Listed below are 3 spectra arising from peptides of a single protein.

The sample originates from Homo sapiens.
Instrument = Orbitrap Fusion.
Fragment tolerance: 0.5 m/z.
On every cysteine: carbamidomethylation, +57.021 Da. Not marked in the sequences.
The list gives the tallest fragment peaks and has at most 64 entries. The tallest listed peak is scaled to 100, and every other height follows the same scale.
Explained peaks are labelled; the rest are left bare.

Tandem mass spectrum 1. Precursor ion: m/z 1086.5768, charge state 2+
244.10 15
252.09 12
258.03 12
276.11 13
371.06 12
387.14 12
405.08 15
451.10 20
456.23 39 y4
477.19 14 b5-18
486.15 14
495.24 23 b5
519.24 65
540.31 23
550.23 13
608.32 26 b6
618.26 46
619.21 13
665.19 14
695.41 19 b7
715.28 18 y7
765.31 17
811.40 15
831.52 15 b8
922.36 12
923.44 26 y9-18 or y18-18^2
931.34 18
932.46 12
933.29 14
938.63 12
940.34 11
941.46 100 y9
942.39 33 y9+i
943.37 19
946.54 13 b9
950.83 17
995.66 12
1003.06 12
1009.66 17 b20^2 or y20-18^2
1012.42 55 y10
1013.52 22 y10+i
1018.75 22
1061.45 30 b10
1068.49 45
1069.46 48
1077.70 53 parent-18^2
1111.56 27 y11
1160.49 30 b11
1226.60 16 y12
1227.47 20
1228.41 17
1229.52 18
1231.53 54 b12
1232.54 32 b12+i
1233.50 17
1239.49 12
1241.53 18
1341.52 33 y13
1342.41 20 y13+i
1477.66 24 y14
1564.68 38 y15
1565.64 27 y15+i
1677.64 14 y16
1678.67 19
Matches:
* K[Label:13C(6)15N(2)]TASVLSK[Label:13C(6)15N(2)]DDVAPESGDTTVK[Label:13C(6)15N(2)] (confidence 0.99)

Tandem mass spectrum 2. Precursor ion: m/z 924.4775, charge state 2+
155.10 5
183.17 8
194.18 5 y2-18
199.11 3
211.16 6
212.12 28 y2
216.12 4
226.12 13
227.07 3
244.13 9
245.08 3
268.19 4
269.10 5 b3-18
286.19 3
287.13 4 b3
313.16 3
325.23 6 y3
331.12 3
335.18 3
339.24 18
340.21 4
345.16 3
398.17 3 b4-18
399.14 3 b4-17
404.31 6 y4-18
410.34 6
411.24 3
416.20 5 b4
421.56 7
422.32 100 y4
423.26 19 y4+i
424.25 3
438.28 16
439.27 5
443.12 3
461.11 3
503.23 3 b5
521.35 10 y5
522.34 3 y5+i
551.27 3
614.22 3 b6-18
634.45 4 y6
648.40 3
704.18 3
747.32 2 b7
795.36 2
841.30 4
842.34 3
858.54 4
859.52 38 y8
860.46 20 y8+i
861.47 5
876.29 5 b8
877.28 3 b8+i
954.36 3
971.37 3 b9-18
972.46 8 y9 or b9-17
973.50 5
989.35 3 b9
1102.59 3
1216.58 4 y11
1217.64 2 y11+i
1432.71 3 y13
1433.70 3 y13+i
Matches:
* ATNESEDEIPQLVPIGK[Label:13C(6)15N(2)] (confidence 0.99)

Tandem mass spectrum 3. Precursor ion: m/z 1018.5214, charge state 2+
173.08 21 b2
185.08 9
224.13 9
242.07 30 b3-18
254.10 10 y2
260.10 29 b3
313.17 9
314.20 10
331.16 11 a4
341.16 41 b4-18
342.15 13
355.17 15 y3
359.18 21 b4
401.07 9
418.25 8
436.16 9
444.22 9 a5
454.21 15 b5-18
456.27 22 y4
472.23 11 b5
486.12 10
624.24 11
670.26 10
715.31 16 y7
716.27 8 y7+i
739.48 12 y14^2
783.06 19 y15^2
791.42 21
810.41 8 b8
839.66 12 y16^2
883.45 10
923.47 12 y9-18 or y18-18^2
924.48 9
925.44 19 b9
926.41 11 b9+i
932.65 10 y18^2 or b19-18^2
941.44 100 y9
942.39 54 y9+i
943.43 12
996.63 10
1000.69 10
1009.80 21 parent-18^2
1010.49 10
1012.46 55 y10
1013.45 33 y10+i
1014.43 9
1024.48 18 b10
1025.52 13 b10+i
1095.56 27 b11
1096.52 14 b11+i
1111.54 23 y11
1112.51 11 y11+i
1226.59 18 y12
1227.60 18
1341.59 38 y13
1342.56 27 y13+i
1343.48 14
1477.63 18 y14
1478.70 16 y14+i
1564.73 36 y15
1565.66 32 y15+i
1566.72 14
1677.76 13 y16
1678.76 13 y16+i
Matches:
* TASVLSK[Label:13C(6)15N(2)]DDVAPESGDTTVK[Label:13C(6)15N(2)] (confidence 0.99)

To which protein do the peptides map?
Ribosomal L1 domain-containing protein 1 (RSL1D1, O76021).

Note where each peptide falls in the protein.
KTASVLSKDDVAPESGDTTVK (311-331), TASVLSKDDVAPESGDTTVK (312-331), ATNESEDEIPQLVPIGK (357-373).

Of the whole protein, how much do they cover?
Coverage = 38/490 residues = 8%.